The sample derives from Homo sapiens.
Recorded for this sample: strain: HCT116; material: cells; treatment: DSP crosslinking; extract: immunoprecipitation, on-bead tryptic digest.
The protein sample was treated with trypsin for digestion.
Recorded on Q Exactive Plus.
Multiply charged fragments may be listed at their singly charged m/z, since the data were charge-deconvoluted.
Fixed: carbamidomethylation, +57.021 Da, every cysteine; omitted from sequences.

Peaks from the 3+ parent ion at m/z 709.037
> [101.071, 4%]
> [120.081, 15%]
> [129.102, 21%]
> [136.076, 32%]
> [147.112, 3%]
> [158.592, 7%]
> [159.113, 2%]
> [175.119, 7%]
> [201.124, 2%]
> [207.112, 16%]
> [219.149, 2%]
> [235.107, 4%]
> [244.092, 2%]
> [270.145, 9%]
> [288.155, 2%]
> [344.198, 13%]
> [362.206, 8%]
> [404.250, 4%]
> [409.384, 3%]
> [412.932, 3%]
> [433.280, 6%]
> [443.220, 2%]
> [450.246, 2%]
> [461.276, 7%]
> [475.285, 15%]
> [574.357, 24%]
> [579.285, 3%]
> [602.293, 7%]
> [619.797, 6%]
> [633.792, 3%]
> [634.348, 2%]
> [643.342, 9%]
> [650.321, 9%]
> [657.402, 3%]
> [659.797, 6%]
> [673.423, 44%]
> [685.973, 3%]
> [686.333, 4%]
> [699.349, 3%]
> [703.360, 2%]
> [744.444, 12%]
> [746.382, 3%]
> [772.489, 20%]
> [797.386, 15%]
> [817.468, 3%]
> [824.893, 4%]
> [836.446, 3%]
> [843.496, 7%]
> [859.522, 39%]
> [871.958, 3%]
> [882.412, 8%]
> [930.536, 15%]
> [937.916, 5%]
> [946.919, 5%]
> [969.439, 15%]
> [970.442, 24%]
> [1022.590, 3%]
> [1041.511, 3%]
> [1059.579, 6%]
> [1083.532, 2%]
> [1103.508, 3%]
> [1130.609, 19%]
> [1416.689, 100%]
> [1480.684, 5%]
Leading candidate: VKAENGFQDNYSVVVASGLK, 0.99
Mods: none; Formula: C94H149N25O31; Backbone bonds with an ion: 10 of 19; Source protein: Dual E2 ubiquitin-conjugating enzyme/E3 ubiquitin-protein ligase BIRC6 (BIRC6, Q9NR09); Location: 3902-3921; Residues whose order the peaks leave open: V1-F7, Q8-N10, G18-L19
Fragment annotation:
Imm-Q 101.071
Imm-F 120.081
y1-H2O 129.102
Imm-Y 136.076
y1 147.112
y3 2+ 159.113
y4 404.250
y5 475.285
y6 574.357
b11 2+ 633.792
y7 673.423
p-NH3 3+ 703.360
b7 746.382
y8 772.489
y9 859.522
y10 1022.590
b10 1103.508